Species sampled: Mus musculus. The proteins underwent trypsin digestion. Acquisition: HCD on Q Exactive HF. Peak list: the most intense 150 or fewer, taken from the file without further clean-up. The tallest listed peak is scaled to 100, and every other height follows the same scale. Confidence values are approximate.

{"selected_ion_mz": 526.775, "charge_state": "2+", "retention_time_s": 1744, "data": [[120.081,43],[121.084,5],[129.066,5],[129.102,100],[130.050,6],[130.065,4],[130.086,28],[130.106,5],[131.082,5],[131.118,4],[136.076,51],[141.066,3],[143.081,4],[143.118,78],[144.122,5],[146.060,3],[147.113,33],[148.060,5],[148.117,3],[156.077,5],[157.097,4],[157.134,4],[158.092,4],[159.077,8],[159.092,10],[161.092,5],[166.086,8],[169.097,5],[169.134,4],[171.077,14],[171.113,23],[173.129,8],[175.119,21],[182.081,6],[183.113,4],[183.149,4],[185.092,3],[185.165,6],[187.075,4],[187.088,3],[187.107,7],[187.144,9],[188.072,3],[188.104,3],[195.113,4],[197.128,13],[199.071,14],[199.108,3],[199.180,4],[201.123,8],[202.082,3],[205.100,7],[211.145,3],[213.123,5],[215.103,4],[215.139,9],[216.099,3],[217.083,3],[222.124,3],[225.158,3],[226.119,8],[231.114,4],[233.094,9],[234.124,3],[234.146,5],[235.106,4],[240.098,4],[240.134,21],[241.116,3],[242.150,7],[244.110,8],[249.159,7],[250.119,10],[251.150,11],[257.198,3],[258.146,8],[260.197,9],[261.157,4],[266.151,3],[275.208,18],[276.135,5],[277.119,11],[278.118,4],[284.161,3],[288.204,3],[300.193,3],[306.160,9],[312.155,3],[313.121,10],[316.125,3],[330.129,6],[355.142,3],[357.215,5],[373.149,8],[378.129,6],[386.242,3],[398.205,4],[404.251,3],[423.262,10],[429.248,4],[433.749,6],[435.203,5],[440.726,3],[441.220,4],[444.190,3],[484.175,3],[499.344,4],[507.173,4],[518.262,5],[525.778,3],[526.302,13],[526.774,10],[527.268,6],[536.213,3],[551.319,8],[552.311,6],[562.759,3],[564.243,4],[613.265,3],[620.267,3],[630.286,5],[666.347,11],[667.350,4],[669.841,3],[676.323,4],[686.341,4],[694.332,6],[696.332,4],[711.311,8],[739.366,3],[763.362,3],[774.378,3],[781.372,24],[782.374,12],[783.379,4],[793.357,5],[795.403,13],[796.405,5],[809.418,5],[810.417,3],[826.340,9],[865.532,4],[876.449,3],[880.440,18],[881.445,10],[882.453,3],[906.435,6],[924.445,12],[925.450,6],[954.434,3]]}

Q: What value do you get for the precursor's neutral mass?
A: Neutral mass: 1051.535 Da; formula: (m/z − 1.00728) × 2.

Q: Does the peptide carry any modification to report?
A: Nope.

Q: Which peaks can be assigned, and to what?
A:
- 147.113: y1 +K
- 260.197: y2 +L
- 423.262: y3 +Y
- 795.403: y6 +GWE
- 398.205: y6++
- 924.445: y7 +E
- 258.146: b2 +KE
- 630.286: b5 +GWE
- 793.357: b6 +Y
- 906.435: b7 +L
- 129.102: y1-H2O
- 130.086: y1-NH3
- 240.134: b2-H2O
- 241.116: b2-NH3
- 613.265: b5-NH3
- 518.262: p-NH3++
- 526.774: p++
- 355.142: internal-EGW-H2O
- 373.149: internal-EGW
- 536.213: internal-GWEY
- 136.076: Y immonium
- 159.092: W immonium
- 148.117: y1 M+1
- 796.405: y6 M+1
- 925.450: y7 M+1

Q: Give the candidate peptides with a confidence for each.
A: KEGWEYLK, secure, 99%

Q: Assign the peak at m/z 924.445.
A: What appears at m/z 924.445 is y7, namely the last 7 residues (EGWEYLK), charge 1+.

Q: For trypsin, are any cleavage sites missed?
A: 1 missed, following K1.

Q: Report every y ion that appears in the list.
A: y1, y2, y3, y6 and y7.